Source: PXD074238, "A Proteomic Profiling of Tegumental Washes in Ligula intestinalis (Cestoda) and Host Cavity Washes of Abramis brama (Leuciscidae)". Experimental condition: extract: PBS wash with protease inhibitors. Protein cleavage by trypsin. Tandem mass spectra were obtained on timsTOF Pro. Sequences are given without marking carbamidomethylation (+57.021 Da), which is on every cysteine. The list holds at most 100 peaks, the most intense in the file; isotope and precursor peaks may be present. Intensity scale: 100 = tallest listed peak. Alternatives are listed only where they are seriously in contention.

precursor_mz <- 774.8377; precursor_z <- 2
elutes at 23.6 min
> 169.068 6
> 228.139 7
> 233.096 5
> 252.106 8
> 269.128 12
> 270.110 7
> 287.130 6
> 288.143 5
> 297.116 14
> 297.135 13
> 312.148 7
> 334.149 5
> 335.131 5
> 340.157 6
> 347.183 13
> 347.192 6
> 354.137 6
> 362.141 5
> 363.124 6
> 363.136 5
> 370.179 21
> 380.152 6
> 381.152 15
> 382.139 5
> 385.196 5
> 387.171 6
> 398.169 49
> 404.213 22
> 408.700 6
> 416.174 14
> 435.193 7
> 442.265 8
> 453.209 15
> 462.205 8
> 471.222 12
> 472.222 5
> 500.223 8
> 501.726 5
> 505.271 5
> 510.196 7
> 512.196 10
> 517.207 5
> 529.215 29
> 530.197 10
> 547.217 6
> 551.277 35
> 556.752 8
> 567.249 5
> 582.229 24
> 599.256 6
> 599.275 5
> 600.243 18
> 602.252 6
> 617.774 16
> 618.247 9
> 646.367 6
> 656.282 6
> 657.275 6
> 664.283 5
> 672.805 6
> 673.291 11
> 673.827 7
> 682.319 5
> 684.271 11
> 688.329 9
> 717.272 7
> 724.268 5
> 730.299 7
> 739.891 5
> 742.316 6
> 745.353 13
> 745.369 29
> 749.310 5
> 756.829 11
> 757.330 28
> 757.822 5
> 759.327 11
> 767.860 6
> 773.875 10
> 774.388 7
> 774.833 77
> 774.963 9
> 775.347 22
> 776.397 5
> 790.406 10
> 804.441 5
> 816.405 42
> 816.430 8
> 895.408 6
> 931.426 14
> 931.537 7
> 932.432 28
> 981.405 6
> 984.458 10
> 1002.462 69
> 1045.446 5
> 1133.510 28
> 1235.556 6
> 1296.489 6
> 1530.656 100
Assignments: no ion series assigned
Interpretation: not identified